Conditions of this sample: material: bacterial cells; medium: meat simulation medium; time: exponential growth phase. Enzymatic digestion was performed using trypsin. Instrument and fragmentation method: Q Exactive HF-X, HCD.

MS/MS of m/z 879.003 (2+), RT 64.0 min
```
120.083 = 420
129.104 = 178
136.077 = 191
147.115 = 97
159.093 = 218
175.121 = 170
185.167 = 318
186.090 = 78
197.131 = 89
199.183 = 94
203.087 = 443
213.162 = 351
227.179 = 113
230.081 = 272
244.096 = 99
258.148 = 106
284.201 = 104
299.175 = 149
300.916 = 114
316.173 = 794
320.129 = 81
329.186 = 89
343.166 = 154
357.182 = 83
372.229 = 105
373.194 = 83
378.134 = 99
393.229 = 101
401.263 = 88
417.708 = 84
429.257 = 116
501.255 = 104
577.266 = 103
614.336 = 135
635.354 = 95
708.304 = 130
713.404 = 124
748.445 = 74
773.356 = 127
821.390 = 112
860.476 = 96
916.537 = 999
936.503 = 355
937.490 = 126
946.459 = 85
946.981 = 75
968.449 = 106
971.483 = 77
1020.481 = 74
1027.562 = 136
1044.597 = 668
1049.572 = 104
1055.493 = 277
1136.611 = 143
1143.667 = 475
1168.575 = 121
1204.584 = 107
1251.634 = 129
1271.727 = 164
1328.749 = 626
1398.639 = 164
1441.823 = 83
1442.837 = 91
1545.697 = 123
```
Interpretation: MALLGQVQPALIEAFR
Confidence: firm, 99%
Modified residues: none | Chemical formula: C80H133N21O21S | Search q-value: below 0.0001
Assignments: 175.121: y1, 393.229: y3, 635.354: y5, 748.445: y6, 916.537: y8, 1044.597: y9, 1143.667: y10, 1271.727: y11, 1328.749: y12, 1441.823: y13, 203.087: b2, 316.173: b3, 429.257: b4, 614.336: b6, 713.404: b7, 1027.562: y9-NH3, 401.263: a4, 186.090: internal GQ, 199.183: internal LL-CO, 227.179: internal LL, 284.201: internal LLG, 299.175: internal LGQ, 120.083: imm. F, 1442.837: y13 13C